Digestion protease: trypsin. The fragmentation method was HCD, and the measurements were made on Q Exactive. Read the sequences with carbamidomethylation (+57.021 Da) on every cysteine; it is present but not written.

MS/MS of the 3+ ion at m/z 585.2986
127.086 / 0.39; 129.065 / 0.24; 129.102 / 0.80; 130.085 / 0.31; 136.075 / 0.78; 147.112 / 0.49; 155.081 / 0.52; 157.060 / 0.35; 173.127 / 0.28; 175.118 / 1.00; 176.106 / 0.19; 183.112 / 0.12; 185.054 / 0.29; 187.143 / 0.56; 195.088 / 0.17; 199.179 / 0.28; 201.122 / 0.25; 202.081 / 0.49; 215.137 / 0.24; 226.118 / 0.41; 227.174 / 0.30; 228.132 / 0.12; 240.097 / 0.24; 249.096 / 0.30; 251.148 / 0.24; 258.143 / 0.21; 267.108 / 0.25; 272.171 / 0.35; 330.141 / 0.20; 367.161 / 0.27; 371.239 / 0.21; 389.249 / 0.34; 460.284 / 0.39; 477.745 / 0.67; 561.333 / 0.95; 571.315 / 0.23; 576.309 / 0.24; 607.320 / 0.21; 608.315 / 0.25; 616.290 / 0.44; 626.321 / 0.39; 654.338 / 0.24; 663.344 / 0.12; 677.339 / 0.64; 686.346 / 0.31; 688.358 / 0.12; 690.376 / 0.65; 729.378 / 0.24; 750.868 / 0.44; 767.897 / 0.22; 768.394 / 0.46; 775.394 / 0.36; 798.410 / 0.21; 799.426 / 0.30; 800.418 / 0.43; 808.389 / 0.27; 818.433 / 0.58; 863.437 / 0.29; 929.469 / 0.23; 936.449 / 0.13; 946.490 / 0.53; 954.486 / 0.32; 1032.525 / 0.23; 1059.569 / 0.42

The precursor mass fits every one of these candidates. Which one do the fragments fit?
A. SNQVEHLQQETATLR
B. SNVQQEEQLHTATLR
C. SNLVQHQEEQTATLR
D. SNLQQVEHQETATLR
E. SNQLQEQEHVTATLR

A (SNQVEHLQQETATLR). Matched b and y ion counts: 13 for A, 6 for B, 7 for C, 8 for D and 6 for E.

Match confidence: confident
Marked peaks:
y1: 175.118
b2-NH3: 185.054
b2: 202.081
b3: 330.141
y3-H2O: 371.239
y3: 389.249
y4: 460.284
y5: 561.333
y11-H2O++: 654.338
y11++: 663.344
y6: 690.376
y13-H2O++: 767.897
y13-NH3++: 768.394
y7-H2O: 800.418
b7: 808.389
y7: 818.433
y8-NH3: 929.469
b8: 936.449
y8: 946.490
y9: 1059.569